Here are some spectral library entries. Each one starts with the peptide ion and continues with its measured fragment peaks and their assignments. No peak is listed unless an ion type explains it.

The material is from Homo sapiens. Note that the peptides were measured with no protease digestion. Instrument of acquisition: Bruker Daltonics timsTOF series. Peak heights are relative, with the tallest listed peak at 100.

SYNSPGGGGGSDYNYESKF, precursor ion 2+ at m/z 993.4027
<pre>
  381.211: 1 y3
  452.174: 5 b4
  510.252: 4 y4
  673.310: 2 y5
  769.341: 2 y6-H2O
  787.356: 2 y6
  950.419: 3 y7
  984.408: 2 p-H2O++
  1209.497: 1 y10
  1313.504: 2 b14
  1534.643: 19 y15
  1621.668: 5 y16
  1735.723: 4 y17
  1985.804: 100 p
</pre>
Reliability: secure, 99%

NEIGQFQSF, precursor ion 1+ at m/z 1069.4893
<pre>
  528.243: 33 y4
  542.254: 59 b5
  638.278: 33 y5-H2O
  656.299: 33 y5
  661.320: 41 a6
  671.305: 74 b6-H2O
  689.314: 100 b6
  713.328: 49 y6
  809.382: 51 y7-NH3
  817.377: 66 b7
  826.401: 34 y7
  887.394: 26 b8-NH3
  904.402: 52 b8
</pre>
Reliability: secure, 99%

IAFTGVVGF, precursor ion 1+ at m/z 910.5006
<pre>
  258.141: 7 internal TGV
  405.205: 15 internal FTGV
  462.269: 17 a5
  490.262: 44 b5
  561.332: 28 a6
  571.319: 25 b6-H2O
  579.310: 8 y6
  589.330: 100 b6
  670.393: 13 b7-H2O
  892.494: 8 p-H2O
</pre>
Reliability: probable, 90%
Could also be: FAIKEVGF (outside chance, 10%)

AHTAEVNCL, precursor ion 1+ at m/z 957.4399
<pre>
  310.146: 26 b3
  381.188: 9 b4
  439.190: 8 internal HTAE
  510.227: 100 b5
  581.294: 10 a6
  591.290: 7 b6-H2O
  609.295: 57 b6
  723.338: 28 b7
  749.344: 24 y7
  826.350: 25 b8
  869.373: 9 y8-NH3
  886.391: 10 y8
  939.426: 26 p-H2O
  940.420: 71 p-NH3
</pre>
Reliability: secure, 99%

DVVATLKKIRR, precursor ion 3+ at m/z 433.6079
<pre>
  457.813: 8 y7++
  533.861: 3 y9-H2O++
  534.358: 8 y9-NH3++
  555.372: 4 y4-NH3
  683.459: 5 y5-NH3
  700.491: 5 y5
  796.560: 2 y6-NH3
  897.596: 6 y7-NH3
  914.614: 2 y7
  968.620: 4 b9
  985.656: 44 y8
  1084.723: 100 y9
</pre>
Reliability: secure, 99%

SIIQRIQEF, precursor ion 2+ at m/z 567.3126
<pre>
  277.113: 5 y2-H2O
  511.332: 4 internal IIQR
  598.362: 14 b5
  675.339: 6 y5-NH3
  683.453: 6 a6
  692.364: 22 y5
  711.444: 18 b6
  803.400: 13 y6-NH3
  811.505: 10 a7
  820.425: 58 y6
  839.502: 40 b7
  916.479: 9 y7-NH3
  933.511: 100 y7
  951.509: 25 b8-NH3
  968.548: 16 b8
</pre>
Reliability: secure, 99%